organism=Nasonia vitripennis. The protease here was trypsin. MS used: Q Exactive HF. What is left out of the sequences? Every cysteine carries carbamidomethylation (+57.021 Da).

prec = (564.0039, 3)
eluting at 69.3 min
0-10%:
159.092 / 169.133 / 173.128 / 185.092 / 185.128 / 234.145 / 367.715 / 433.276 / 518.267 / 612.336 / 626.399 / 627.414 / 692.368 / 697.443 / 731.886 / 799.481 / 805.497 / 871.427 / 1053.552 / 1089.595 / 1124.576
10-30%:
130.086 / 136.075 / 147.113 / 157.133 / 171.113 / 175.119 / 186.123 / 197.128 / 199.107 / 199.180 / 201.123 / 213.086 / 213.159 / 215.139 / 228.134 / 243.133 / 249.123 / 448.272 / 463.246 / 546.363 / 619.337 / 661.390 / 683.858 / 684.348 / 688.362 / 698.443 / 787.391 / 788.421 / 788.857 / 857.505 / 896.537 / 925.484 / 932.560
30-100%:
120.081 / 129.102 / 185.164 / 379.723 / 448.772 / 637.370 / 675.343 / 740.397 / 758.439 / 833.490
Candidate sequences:
* KLTFFPVVPDLTGKK - 99%
Intensity explained: 39% | Measured neutral mass: 1688.990 Da | Order not fixed by the main ion series: K1-F5, T12-K14
Peak annotations: 120.08 is imm. F | 129.10 is y1-H2O | 130.09 is y1-NH3 | 147.11 is y1 | 367.72 is b6²⁺ | 379.72 is y7²⁺ | 433.28 is y4 | 546.36 is y5 | 612.34 is int(PDLTGK) | 637.37 is b5 | 661.39 is y6 | 758.44 is y7 | 805.50 is a7 | 833.49 is b7 | 857.51 is y8 | 932.56 is b8